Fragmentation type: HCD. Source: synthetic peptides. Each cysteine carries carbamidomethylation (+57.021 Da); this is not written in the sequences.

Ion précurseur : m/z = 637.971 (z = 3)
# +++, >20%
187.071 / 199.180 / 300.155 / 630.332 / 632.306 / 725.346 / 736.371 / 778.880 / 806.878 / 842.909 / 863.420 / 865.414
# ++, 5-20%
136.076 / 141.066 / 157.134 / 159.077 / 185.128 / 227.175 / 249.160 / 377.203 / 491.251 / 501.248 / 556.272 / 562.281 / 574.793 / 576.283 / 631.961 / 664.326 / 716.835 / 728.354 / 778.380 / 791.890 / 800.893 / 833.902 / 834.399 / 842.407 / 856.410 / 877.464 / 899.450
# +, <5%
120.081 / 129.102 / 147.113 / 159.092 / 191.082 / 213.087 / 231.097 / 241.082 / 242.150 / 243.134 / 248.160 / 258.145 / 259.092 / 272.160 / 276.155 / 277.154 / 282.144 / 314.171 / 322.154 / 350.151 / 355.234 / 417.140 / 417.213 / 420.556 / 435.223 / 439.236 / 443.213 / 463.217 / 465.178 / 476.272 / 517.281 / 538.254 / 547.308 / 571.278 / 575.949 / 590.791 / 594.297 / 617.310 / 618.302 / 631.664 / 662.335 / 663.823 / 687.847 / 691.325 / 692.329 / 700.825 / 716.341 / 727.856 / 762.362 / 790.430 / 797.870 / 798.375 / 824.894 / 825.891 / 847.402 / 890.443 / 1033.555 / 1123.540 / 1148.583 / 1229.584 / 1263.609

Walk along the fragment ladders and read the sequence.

Precursor m/z 637.971 at 3+ works out to 1910.891 Da neutral mass.

Start at 19.018 (water plus a proton) and follow the y series from the C-terminus:
y1 147.113: +128.095 = K
y2 276.155: +129.042 = E
y3 377.203: +101.048 = T
y4 476.272: +99.069 = V
y5 547.308: +71.036 = A
y6 662.335: +115.027 = D
y7 790.430: +128.095 = K
y8 877.464: +87.034 = S
y? 1033.555: +156.091 = maybe R, or G + V; order not shown
y? 1148.583: +115.028 = D
y? 1263.609: +115.026 = D
Gap between the last y ion and the whole peptide (MH+): 648.29 = a gap of unknown composition

b series, N-terminal end first, starting from the mass of a proton (1.007):
b? 187.071: +186.064 = maybe W, or A + D, or E + G; order not shown
b? 300.155: +113.084 = L/I
b? 463.217: +163.062 = Y

b 463.217 plus y 1263.609 differs from the neutral mass plus two protons by 186.08 = W

What the steps support is [186.064]LYWDD[156.091]SKDAVTEK; they leave the rest open. L = Leu or Ile.

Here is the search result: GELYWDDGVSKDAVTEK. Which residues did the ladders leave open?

GE weighs 186.064, for the gap of 186.064.
GV weighs 156.090, for the gap of 156.091.
The peptide's calculated mass is 1910.890 Da.

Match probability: 0.99
Interpreted peaks: 129.10: y1-H2O, 136.08: imm Y, 147.11: y1, 159.08: a2, 159.09: imm W, 187.07: b2, 213.09: int(TE-H2O), 231.10: int(TE), 243.13: int(EL), 249.16: int(LY-CO), 258.15: y2-H2O, 272.16: a3, 276.16: y2, 277.15: int(LY), 282.14: b3-H2O, 300.16: b3, 322.15: int(YW-CO), 350.15: int(YW), 377.20: y3, 417.14: int(WDD), 435.22: a4, 439.24: y8²⁺, 463.22: b4, 465.18: int(YWD), 476.27: y4, 517.28: y10²⁺, 538.25: y14³⁺, 547.31: y5, 574.79: y11²⁺, 575.95: y15³⁺, 576.28: y15³⁺+i, 631.96: parent-H2O³⁺, 632.31: y12²⁺, 662.34: y6, 716.34: y13-H2O²⁺, 716.84: y13-NH3²⁺, 725.35: y13²⁺, 790.43: y7, 797.87: y14-H2O²⁺, 798.38: y14-H2O²⁺+i, 806.88: y14²⁺, 863.42: y15²⁺, 877.46: y8, 1033.56: y10, 1148.58: y11, 1263.61: y12